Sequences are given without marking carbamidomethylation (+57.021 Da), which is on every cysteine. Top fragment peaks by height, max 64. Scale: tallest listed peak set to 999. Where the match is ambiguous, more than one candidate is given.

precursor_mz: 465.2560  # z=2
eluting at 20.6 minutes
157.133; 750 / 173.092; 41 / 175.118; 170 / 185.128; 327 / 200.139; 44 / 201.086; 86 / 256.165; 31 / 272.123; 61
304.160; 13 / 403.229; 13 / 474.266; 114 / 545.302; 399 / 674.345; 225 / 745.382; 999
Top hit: AIAEAAVER
Probability correct: 0.99
Mods: none; Chemical formula: C39H68N12O14; Precursor error: -0.4 ppm; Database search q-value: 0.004; Neutral mass: 928.497 Da
Peak labels:
* 175.118 = y1 +R
* 304.160 = y2 +E
* 403.229 = y3 +V
* 474.266 = y4 +A
* 545.302 = y5 +A
* 674.345 = y6 +E
* 745.382 = y7 +A
* 185.128 = b2 +AI
* 256.165 = b3 +A
* 157.133 = a2
* 173.092 = internal-AE-CO
* 201.086 = internal-AE
* 272.123 = internal-AEA

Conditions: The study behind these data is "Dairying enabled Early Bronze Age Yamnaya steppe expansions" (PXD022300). Experimental condition: organism: Homo sapiens; material: dental calculus (ancient). Proteins were proteolysed with trypsin. Instrument of acquisition: Q Exactive HF.